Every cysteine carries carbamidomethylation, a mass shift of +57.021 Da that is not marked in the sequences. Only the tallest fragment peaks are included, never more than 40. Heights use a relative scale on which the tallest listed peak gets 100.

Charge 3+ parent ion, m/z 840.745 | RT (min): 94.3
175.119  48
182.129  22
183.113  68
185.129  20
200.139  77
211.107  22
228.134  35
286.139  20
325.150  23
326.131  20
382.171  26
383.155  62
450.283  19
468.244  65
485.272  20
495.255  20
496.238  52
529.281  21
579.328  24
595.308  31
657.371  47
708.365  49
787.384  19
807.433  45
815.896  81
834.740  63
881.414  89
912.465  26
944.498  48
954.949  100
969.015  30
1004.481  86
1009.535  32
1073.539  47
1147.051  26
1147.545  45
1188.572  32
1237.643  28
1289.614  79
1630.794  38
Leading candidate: QVDGIVFMGGNITDEHVEEFKR
Posterior probability: 99%
Modified residues: none
Elemental formula: C110H170N30O36S
Monoisotopic mass: 2519.2115 Da
Explained intensity: 78%
Backbone bonds with an ion: 15 of 21
Taxon: Bacillus atrophaeus
Stretches of unproven order: Q1-V2, D3-V6, N11-I12, F20-K21
Annotation: 175.119 y1 | 450.283 y3 | 579.328 y4 | 708.365 y5 | 807.433 y6 | 944.498 y7 | 1073.539 y8 | 1188.572 y9 | 1289.614 y10 | 787.384 y13²⁺ | 1630.794 y14 | 815.896 y14²⁺ | 881.414 y15²⁺ | 954.949 y16²⁺ | 1147.051 y20²⁺ | 228.134 b2 | 1004.481 b10 | 211.107 b2-NH3 | 325.150 b3-H2O | 326.131 b3-NH3 | 382.171 b4-H2O | 383.155 b4-NH3 | 495.255 b5-H2O | 496.238 b5-NH3 | 595.308 b6-NH3 | 200.139 a2 | 834.740 prec-H2O³⁺ | 286.139 DGI internal | 1147.545 y20²⁺ 13C

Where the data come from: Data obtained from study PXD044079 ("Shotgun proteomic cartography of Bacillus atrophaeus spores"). Source species: Bacillus atrophaeus ATCC 9372. Sample conditions: strain: ATCC 9372; material: spores; extract: SDS-PAGE single band, trypsin digest. Peptides were generated by digestion with trypsin. Data acquired on Q Exactive HF.